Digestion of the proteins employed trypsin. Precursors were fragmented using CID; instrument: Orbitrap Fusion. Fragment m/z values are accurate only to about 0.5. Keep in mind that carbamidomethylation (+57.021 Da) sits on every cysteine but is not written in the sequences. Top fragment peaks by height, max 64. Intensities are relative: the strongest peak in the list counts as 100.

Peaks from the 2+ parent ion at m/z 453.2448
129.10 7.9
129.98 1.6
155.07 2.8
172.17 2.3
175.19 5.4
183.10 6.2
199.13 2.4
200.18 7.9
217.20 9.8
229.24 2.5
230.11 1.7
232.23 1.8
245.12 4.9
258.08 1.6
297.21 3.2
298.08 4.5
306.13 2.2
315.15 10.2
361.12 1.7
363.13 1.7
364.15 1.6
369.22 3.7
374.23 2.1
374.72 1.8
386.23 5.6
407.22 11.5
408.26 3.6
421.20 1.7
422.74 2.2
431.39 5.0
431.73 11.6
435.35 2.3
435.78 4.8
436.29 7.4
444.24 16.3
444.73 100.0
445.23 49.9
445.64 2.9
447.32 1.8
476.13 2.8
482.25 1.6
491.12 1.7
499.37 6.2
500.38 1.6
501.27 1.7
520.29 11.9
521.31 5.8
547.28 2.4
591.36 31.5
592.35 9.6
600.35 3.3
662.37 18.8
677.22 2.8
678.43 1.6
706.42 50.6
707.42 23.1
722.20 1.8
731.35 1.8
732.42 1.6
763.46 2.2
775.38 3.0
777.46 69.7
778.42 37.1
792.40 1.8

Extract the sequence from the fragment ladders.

The precursor ion (m/z 453.2448, charge 2+) has a neutral mass of 904.475 Da.

Here is the y series, read from the C-terminus and starting from water plus a proton (19.018):
y1 175.19: +156.17 = R
y2 306.13: +130.94 = M
y3 407.22: +101.09 = T
y4 520.29: +113.07 = L/I
y5 591.36: +71.07 = A
y6 706.42: +115.06 = D
y7 777.46: +71.04 = A
Gap between the last y ion and the whole peptide (MH+): 128.02 = K/Q

b ladder (N-terminus first), start = proton (1.007):
b2 200.18: +199.17 = a gap that could be A + K/Q
b3 315.15: +114.97 = D
b4 386.23: +71.08 = A
b5 499.37: +113.14 = L/I
b6 600.35: +100.98 = T
Subtract the last b ion from the whole peptide (MH+, less water): 287.12 = a gap that could be M + R, or T + W

Sequence matched: KADALTMR (theoretical mass 904.480 Da). Caveat: nothing in these steps tells L from I or K from Q.

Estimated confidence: confident, 99%
What each peak is:
175.19: y1
306.13: y2
407.22: y3
520.29: y4
591.36: y5
706.42: y6
777.46: y7
200.18: b2
315.15: b3
386.23: b4
499.37: b5
600.35: b6
183.10: b2-NH3
297.21: b3-H2O
298.08: b3-NH3
369.22: b4-NH3
172.17: a2
444.73: precursor-H2O++
445.23: precursor-NH3++
408.26: y3 isotope
500.38: b5 isotope
592.35: y5 isotope
707.42: y6 isotope
778.42: y7 isotope